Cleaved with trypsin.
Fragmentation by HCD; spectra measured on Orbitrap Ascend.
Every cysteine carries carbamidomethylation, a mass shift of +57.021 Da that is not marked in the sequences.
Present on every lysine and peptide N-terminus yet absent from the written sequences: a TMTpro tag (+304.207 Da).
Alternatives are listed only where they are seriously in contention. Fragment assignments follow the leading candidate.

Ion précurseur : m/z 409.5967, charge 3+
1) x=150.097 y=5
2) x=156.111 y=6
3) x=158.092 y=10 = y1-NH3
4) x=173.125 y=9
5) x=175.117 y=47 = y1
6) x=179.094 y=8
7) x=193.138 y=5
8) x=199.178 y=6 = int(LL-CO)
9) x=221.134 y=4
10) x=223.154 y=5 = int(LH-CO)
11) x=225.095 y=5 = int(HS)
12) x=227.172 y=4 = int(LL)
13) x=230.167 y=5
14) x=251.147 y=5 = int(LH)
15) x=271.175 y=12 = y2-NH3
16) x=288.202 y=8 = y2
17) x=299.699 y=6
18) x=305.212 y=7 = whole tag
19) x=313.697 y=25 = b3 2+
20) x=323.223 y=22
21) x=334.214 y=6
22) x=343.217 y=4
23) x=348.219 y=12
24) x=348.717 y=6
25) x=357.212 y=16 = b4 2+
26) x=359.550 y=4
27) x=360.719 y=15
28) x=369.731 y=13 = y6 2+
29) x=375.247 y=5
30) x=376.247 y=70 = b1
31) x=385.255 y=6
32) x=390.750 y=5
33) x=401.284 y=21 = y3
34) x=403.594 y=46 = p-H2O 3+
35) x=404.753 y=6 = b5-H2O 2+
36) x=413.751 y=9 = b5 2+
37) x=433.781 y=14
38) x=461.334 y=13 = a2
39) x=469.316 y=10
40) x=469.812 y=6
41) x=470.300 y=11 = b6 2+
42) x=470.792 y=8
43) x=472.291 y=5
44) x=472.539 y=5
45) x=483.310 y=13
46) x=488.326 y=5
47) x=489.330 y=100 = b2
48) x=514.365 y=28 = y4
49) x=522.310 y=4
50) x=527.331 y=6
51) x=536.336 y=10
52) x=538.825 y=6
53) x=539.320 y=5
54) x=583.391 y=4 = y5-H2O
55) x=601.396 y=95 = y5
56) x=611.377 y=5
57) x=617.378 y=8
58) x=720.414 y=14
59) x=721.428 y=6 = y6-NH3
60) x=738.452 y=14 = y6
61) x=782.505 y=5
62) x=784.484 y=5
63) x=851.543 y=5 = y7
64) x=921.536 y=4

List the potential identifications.
  ALHSLLLR: 99%

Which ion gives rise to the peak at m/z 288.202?
Identity of m/z 288.202: y2 - the last 2 residues (LR), charge 1+.

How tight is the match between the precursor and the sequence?
Since the calculated m/z is 409.6017, the error works out to -12.1 ppm.